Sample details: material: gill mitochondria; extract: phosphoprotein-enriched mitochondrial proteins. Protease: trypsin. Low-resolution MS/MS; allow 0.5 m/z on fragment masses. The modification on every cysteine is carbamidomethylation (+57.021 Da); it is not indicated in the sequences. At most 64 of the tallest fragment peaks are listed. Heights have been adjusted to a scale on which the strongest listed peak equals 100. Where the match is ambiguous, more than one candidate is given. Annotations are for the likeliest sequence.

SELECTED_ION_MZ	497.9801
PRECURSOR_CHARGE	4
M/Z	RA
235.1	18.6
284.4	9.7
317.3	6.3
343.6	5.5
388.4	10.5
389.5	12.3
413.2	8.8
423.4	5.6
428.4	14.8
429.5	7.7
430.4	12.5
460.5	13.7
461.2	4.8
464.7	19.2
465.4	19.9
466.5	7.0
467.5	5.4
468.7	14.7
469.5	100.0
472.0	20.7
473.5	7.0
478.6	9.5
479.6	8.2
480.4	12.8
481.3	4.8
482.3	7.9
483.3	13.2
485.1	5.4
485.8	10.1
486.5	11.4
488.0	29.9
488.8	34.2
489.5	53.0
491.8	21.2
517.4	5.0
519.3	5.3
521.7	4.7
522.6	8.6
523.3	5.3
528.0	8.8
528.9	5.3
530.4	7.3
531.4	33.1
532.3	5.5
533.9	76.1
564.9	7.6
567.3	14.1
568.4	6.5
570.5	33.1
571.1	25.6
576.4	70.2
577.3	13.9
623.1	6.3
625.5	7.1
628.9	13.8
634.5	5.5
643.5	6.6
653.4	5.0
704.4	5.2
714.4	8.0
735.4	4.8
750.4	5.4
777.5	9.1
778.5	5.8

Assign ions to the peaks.
235.1 a2, 388.4 y3, 464.7 b7(2+), 488.0 y12(3+), 519.3 y4, 531.4 y9(2+), 533.9 y13(3+), 576.4 y5, 577.3 y5 M+1, 643.5 b10(2+), 653.4 y11(2+), 704.4 y6

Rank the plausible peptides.
DFQHREDNKDQGMNVR (0.99)

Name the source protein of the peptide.
ENTH domain-containing protein (A0A8W8LTC0), residues 109 to 124; number of other genes with the same peptide: 1.